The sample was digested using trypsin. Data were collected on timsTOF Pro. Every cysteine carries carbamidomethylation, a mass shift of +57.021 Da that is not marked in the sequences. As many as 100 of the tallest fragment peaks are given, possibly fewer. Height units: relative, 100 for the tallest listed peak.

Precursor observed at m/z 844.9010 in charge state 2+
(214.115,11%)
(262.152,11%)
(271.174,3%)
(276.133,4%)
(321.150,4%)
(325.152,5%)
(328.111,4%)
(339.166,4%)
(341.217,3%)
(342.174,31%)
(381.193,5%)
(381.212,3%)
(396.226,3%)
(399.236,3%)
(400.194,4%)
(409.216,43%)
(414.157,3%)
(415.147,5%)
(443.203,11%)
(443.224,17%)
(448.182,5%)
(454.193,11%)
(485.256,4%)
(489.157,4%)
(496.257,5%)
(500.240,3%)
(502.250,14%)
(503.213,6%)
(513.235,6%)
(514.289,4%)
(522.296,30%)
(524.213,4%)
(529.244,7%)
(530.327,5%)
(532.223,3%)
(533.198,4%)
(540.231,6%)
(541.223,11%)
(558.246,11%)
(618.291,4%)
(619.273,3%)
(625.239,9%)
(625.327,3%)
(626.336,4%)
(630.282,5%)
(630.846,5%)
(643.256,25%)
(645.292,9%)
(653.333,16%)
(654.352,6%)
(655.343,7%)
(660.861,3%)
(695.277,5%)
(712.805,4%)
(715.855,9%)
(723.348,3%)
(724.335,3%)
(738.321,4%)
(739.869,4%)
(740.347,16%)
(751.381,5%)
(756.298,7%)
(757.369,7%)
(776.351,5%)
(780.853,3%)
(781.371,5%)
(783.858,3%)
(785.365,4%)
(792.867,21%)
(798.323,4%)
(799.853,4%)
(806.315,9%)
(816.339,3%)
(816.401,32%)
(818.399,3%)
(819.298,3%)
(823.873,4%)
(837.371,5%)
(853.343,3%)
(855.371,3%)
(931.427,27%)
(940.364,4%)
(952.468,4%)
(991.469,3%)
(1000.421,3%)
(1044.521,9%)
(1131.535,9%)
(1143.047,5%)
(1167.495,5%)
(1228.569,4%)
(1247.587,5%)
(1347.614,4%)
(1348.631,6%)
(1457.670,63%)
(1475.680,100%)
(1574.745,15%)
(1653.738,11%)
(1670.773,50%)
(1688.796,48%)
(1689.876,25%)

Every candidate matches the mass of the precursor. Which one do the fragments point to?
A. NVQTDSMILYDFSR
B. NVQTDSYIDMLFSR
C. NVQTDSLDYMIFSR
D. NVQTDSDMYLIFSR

Which one? C, NVQTDSLDYMIFSR. Looking at matched b and y ions, we get 12 for A, 15 for B, 17 for C and 14 for D.

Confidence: 99%
Identified fragments:
1475.680  y12
1457.670  y12-H2O
409.216  y3
816.401  y6
342.174  b3
522.296  y4
931.427  y7
443.224  b4
740.347  b7-H2O
653.333  y5
1574.745  y13
541.223  b5-NH3
214.115  b2
262.152  y2
558.246  b5
1044.521  y8
645.292  b6
1131.535  y9
540.231  b5-H2O
1167.495  b10
325.152  b3-NH3
1347.614  y11
1228.569  y10-H2O
855.371  b8-H2O